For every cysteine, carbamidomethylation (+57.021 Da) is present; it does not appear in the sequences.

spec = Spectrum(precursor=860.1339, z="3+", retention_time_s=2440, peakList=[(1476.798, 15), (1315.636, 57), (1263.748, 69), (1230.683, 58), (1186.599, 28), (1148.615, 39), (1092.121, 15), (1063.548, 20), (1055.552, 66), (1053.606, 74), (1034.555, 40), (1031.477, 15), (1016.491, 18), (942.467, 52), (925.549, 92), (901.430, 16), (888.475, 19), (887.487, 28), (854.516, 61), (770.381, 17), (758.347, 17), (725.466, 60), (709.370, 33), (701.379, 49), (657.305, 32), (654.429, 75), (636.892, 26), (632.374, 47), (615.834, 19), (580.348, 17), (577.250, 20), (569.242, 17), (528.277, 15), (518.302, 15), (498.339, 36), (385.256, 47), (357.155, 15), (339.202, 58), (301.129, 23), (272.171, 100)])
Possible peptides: {"AITPNTCAILMEPIQAEAGVLIPR": "60%", "AITPNTCALLMEPIQAEAGVLIPR": "30%"}
I/L variants: identical fragment masses.
Neutral mass: 2577.380 Da
What each peak is (best match):
mz,ion
272.171,y_2
339.202,internal PIQ
385.256,y_3
498.339,y_4
518.302,y_10-18^2
632.374,y_12^2
654.429,y_6
657.305,internal PNTCAI
725.466,y_7
758.347,b_7
854.516,y_8
925.549,y_9
942.467,b_9
1053.606,y_10
1055.552,b_10
1186.599,b_11
1263.748,y_12
1315.636,b_12

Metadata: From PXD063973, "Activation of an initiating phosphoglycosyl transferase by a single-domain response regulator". In terms of species, the sample is from Myxococcus xanthus DK 1622. Experimental condition: strain: DK1622 background; material: cells. Protein digestion was performed with trypsin. The instrument was Orbitrap Exploris 480, and the fragmentation method was HCD.